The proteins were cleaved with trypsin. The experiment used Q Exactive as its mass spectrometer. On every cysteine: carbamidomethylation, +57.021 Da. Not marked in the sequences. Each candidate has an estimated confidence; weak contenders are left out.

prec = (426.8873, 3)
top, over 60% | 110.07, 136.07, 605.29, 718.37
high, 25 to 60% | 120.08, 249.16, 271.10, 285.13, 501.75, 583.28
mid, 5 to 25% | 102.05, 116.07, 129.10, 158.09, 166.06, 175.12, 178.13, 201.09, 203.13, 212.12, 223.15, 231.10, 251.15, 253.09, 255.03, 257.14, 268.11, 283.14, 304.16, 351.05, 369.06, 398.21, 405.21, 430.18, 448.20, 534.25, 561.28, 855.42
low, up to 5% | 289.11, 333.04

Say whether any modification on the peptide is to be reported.
No.

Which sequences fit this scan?
1. LYFHIAETER | almost certain

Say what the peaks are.
y(1) (175.12); y(2) (304.16); y(3) (405.21); y(4) (534.25); y(5) (605.29); y(6) (718.37); y(7) (855.42); y(8)^2 (501.75); y(9)^2 (583.28); b(4) (561.28); y(1)-NH3 (158.09); a(2) (249.16); internal AE (201.09); internal HI-CO (223.15); internal ET (231.10); internal HI (251.15); internal FH-CO (257.14); internal FH (285.13); internal FHI (398.21); internal YFH (448.20); imm. E (102.05); imm. H (110.07); imm. F (120.08); imm. Y (136.07)

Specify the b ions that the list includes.
b4.